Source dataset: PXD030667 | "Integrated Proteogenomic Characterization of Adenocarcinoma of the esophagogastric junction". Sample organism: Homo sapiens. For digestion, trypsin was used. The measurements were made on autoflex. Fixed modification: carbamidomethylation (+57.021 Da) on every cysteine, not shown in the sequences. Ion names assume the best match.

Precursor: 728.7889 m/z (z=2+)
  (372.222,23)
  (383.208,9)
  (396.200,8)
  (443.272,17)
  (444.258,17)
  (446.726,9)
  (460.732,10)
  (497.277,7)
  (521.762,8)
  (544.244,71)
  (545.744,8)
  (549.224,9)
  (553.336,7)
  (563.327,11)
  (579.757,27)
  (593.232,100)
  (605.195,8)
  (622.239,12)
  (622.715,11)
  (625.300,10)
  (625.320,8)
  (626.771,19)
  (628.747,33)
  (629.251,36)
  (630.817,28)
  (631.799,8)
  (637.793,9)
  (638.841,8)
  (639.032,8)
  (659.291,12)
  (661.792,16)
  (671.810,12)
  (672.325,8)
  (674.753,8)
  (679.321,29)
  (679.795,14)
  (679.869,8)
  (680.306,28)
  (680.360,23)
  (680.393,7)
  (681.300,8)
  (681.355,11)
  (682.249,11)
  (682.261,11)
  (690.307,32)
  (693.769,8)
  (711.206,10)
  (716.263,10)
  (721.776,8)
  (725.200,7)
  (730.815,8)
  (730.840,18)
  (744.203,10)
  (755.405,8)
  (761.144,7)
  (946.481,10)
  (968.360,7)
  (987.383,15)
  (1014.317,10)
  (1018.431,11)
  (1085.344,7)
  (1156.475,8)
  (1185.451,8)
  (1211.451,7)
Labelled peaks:
372.222  y4
1185.451  y11
593.232  y11^2
628.747  y12^2 +A
1014.317  b9
1085.344  b10 +A
544.244  y11-H3PO4^2
579.757  y12-H3PO4^2
605.195  b6-H3PO4
987.383  b10-H3PO4
679.795  precursor-H3PO4^2
629.251  y12^2 isotope
Match: AEAPS(+79.97)S(+79.97)PDVAPAGK - fairly high, 90%
Mods: phosphorylation on S5 and phosphorylation on S6 | Elemental formula: C55H91N15O27P2 | Precursor error: -3.5 ppm | Intensity explained: 37% | Taxon: Homo sapiens | Residues whose order the peaks leave open: A1-E2, P4-V9, P11-K14